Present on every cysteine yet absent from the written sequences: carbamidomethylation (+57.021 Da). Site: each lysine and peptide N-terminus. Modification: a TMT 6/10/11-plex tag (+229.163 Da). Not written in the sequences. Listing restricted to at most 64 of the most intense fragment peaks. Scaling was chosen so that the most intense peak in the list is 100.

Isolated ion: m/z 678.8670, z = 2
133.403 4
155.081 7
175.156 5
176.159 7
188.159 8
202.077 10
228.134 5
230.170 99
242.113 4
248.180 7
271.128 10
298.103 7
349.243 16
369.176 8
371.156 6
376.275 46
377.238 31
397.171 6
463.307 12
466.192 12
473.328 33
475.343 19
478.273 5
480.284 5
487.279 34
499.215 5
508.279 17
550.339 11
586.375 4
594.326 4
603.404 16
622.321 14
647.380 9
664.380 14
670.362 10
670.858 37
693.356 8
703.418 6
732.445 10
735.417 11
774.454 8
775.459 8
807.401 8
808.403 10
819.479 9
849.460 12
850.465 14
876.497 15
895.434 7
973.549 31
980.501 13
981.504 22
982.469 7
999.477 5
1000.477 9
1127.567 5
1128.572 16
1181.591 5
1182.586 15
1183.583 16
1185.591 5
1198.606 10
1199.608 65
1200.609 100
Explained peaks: y(1) +K = 376.275; y(2) +S = 463.307; y(3) +S = 550.339; y(4) +N = 664.380; y(5) +A = 735.417; y(6) +N = 849.460; y(7) +M = 980.501; b(1) +F = 377.238; b(2) +M = 508.279; b(3) +N = 622.321; b(4) +A = 693.356; b(5) +N = 807.401; a(1) = 349.243; a(2) = 480.284; a(3) = 594.326; p-NH3 2+ = 670.362; whole tag = 230.170
Proposed peptides:
#1 FMNANSSK [90%]
Mods: only the fixed ones | Formula: C53[13C]8H99N13[15N]2O17S | Precursor mass error: -5.8 ppm | Explained intensity: 33% | Bond coverage: 7 of 7 | Source protein: Ribonuclease R (rnr, A0A0N0IVK3)

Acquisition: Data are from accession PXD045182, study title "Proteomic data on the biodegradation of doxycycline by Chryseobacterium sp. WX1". Sample organism: Chryseobacterium sp. P567. The digestion used trypsin. Acquisition details: instrument Orbitrap Exploris 480, fragmentation HCD.